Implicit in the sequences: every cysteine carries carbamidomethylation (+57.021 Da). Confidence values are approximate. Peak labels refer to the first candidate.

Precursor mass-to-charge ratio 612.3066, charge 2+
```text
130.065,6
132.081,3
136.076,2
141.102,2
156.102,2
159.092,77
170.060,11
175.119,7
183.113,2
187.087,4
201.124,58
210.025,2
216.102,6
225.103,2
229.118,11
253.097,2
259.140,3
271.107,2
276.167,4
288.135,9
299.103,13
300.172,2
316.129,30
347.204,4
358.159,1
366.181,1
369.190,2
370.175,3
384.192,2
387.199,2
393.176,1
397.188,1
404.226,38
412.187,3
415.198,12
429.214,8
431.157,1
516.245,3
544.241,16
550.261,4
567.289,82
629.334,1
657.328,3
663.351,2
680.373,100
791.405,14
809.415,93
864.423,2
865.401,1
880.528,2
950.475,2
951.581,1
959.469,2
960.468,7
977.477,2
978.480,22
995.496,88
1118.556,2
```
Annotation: 175.119 [y1+ +R] | 276.167 [y2+ +T] | 347.204 [y3+ +A] | 404.226 [y4+ +G] | 567.289 [y5+ +Y] | 680.373 [y6+ +L] | 809.415 [y7+ +E] | 995.496 [y8+ +W] | 229.118 [b2+ +DI] | 415.198 [b3+ +W] | 544.241 [b4+ +E] | 657.328 [b5+ +L] | 259.140 [y2-NH3+] | 550.261 [y5-NH3+] | 663.351 [y6-NH3+] | 791.405 [y7-H2O+] | 977.477 [y8-H2O+] | 397.188 [b3-H2O+] | 201.124 [a2+] | 387.199 [a3+] | 516.245 [a4+] | 629.334 [a5+] | 288.135 [internal-WE-CO] | 300.172 [internal-IW] | 316.129 [internal-WE] | 393.176 [internal-YGAT] | 429.214 [internal-IWE] | 136.076 [imm(Y)] | 159.092 [imm(W)]
Best candidate: DIWELYGATR
Confidence: firm
Formula: C56H82N14O17 | Calculated mass: 1222.5982 Da | Species: Acanthamoeba castellanii

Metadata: Species: Acanthamoeba castellanii str. Neff. Recorded for this sample: strain: Neff; material: purified mature cyst walls. Digestion enzyme: trypsin.